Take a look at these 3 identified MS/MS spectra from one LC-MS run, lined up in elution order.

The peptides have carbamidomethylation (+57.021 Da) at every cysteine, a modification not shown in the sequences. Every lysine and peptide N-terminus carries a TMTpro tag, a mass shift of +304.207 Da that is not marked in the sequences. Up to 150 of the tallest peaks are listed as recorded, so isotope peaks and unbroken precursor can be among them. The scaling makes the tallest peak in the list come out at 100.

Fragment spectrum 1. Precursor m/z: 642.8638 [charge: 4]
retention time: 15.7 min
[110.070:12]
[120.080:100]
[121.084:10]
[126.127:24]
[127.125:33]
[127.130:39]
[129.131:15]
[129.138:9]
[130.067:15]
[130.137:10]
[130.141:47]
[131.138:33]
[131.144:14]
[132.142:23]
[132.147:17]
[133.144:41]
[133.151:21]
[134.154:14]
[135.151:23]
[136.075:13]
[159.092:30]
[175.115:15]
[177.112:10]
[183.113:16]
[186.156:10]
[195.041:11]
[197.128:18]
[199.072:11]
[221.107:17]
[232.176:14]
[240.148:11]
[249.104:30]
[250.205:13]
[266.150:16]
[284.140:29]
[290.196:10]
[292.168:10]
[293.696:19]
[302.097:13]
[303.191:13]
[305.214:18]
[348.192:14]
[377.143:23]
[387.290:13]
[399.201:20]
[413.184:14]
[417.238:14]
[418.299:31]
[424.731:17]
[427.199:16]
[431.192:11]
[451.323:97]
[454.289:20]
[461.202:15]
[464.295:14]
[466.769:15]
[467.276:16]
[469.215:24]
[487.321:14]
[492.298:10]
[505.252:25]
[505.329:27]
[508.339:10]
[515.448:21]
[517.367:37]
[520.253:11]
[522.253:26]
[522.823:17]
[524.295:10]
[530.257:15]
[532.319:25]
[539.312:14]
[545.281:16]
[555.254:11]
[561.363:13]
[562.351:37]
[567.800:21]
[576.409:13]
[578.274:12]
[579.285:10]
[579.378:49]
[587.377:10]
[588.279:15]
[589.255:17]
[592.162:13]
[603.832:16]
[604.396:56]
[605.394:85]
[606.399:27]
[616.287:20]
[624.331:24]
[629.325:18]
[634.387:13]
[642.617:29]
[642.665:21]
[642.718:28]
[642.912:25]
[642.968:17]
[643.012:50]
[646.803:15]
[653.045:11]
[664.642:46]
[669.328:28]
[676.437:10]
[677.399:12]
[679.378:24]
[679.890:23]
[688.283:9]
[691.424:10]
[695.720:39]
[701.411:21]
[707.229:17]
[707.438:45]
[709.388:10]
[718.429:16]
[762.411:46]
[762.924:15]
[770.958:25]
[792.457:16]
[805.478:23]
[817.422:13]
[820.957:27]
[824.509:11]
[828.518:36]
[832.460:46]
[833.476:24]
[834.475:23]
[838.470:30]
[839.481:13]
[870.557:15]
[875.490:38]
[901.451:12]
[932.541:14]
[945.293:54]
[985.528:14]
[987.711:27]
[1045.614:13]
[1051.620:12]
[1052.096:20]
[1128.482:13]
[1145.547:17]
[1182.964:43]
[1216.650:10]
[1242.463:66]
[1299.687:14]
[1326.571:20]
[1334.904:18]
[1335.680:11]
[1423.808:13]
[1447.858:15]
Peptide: ISVNN[Deamidated]VLPVFDNLMQQK
P(correct): 90%
Other contenders: ISVN[Deamidated]NVLPVFDNLMQQK, 10%
Annotation under the best match: [(451.323, "y1"), (579.378, "y2"), (290.196, "y2²⁺"), (707.438, "y3"), (838.470, "y4"), (762.411, "y10²⁺"), (418.299, "b1"), (505.329, "b2"), (604.396, "b3"), (718.429, "b4"), (833.476, "b5"), (932.541, "b6"), (1045.614, "b7"), (561.363, "y2-H2O"), (562.351, "y2-NH3"), (487.321, "b2-H2O"), (701.411, "b4-NH3"), (576.409, "a3"), (377.143, "FDN internal"), (120.080, "immonium F"), (305.214, "whole tag"), (126.127, "tag reporter"), (127.125, "tag reporter"), (127.130, "tag reporter"), (129.131, "tag reporter"), (129.138, "tag reporter"), (130.137, "tag reporter"), (130.141, "tag reporter"), (131.138, "tag reporter"), (131.144, "tag reporter"), (132.142, "tag reporter"), (132.147, "tag reporter"), (133.144, "tag reporter"), (133.151, "tag reporter"), (134.154, "tag reporter"), (135.151, "tag reporter"), (121.084, "immonium F iso1"), (834.475, "b5 iso1"), (839.481, "y4 iso1")]

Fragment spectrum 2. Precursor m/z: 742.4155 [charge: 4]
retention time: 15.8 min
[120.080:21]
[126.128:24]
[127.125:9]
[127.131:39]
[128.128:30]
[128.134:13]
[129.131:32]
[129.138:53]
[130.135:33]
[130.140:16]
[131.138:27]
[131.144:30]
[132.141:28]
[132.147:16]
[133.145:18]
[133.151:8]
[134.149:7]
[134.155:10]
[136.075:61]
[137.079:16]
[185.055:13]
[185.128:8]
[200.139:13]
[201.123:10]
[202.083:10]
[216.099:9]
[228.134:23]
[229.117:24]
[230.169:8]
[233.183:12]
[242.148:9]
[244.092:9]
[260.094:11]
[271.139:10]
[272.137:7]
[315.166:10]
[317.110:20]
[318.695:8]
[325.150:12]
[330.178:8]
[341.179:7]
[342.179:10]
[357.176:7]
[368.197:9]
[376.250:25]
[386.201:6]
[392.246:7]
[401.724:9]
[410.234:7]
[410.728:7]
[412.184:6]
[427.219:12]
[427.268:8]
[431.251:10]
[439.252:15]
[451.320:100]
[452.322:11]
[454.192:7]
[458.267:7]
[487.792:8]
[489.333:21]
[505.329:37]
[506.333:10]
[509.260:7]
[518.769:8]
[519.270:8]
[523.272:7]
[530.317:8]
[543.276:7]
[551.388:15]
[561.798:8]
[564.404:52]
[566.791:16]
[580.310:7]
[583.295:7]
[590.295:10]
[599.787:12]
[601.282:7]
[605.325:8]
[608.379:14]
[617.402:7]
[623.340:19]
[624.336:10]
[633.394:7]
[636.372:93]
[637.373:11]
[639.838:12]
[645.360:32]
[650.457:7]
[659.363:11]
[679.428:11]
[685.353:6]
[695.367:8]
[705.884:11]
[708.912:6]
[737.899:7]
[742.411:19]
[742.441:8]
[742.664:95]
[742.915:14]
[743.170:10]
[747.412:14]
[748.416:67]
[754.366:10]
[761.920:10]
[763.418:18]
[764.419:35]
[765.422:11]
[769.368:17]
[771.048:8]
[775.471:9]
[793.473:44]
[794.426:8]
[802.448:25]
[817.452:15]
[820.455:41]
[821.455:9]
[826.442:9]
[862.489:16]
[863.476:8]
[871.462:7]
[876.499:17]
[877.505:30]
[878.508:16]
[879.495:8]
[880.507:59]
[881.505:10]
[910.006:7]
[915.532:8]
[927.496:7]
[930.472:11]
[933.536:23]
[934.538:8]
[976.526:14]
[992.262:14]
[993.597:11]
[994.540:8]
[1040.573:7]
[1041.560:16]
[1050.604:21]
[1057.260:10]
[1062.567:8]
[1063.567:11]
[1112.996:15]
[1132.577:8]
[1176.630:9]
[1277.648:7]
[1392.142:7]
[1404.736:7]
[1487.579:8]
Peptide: SLMPSLENLDLSQVAAISNDLK
P(correct): 99%
Other contenders: none in contention
Annotation: [(451.320, "y1"), (564.404, "y2"), (679.428, "y3"), (793.473, "y4"), (880.507, "y5"), (993.597, "y6"), (392.246, "b1"), (505.329, "b2"), (636.372, "b3"), (820.455, "b5"), (933.536, "b6"), (1176.630, "b8"), (1404.736, "b10"), (775.471, "y4-H2O"), (862.489, "y5-H2O"), (863.476, "y5-NH3"), (802.448, "b5-H2O"), (915.532, "b6-H2O"), (608.379, "a3"), (742.411, "precursor⁴⁺"), (242.148, "VAA internal"), (315.166, "SQV internal"), (317.110, "SND internal"), (357.176, "LEN internal"), (386.201, "SQVA internal"), (427.219, "PSLE internal"), (126.128, "tag reporter"), (127.125, "tag reporter"), (127.131, "tag reporter"), (128.128, "tag reporter"), (128.134, "tag reporter"), (129.131, "tag reporter"), (129.138, "tag reporter"), (130.135, "tag reporter"), (130.140, "tag reporter"), (131.138, "tag reporter"), (131.144, "tag reporter"), (132.141, "tag reporter"), (132.147, "tag reporter"), (133.145, "tag reporter"), (133.151, "tag reporter"), (134.149, "tag reporter"), (134.155, "tag reporter"), (452.322, "y1 iso1"), (506.333, "b2 iso1"), (637.373, "b3 iso1"), (821.455, "b5 iso1"), (881.505, "y5 iso1"), (934.538, "b6 iso1")]

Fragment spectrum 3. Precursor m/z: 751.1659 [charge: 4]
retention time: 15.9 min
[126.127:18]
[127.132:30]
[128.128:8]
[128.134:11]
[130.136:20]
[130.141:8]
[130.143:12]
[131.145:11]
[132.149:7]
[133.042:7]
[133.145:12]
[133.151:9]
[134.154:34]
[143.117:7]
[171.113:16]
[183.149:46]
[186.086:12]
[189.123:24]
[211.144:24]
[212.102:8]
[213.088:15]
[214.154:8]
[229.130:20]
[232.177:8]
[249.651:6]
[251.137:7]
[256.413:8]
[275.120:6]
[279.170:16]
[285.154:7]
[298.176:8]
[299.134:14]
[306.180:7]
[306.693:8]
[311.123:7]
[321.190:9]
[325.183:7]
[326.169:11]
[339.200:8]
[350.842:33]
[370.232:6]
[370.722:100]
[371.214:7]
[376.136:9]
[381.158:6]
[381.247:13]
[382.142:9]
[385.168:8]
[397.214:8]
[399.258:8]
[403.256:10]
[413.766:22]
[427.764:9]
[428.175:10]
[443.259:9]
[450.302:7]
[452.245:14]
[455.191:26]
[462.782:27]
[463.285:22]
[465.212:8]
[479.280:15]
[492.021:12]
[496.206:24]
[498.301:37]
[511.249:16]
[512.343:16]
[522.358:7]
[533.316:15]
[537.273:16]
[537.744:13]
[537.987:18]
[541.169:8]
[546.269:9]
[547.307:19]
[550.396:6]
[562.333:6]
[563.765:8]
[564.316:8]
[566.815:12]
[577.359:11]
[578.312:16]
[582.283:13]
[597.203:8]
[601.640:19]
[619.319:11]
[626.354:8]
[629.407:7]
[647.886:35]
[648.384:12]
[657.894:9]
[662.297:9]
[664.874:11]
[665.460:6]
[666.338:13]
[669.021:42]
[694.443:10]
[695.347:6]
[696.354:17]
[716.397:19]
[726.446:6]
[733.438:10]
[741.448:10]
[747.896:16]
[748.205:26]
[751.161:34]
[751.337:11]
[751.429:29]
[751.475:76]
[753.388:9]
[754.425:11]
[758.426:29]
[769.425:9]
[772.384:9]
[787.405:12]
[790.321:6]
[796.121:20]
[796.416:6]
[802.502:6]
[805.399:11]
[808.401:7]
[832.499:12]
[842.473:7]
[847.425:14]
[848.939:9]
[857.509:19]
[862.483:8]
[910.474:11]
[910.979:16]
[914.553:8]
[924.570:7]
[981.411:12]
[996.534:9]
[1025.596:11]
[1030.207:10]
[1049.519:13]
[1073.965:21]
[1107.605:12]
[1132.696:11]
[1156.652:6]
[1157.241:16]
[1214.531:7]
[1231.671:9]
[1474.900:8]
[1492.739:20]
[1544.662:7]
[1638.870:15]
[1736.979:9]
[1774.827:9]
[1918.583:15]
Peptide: GHLQIAACPNQDPLQGTTGLIPLLGI
P(correct): 90%
Other contenders: none in contention
Annotation: [(189.123, "y2"), (512.343, "y5"), (306.693, "b3²⁺"), (370.722, "b4²⁺"), (462.782, "b6²⁺"), (498.301, "b7²⁺"), (578.312, "b8²⁺"), (747.896, "b11²⁺"), (805.399, "b12²⁺"), (910.474, "b14²⁺"), (171.113, "y2-H2O"), (751.161, "precursor⁴⁺"), (133.042, "immonium C(cam)"), (126.127, "tag reporter"), (127.132, "tag reporter"), (128.128, "tag reporter"), (128.134, "tag reporter"), (130.136, "tag reporter"), (130.141, "tag reporter"), (130.143, "tag reporter"), (131.145, "tag reporter"), (132.149, "tag reporter"), (133.145, "tag reporter"), (133.151, "tag reporter"), (134.154, "tag reporter"), (463.285, "b6²⁺ iso1"), (910.979, "b14²⁺ iso1")]

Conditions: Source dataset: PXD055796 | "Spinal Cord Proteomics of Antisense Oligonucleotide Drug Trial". In terms of species, the sample is from Homo sapiens. Urea lysis, LysC/trypsin digestion, HLB desalting, TMT labelling with a pooled internal standard per batch, high-pH reversed-phase offline fractionation, nano C18 180-min gradient, data-dependent HCD MS/MS on Orbitrap Astral. Protein digestion was performed with trypsin. Spectra from Orbitrap Astral, fragmentation method HCD.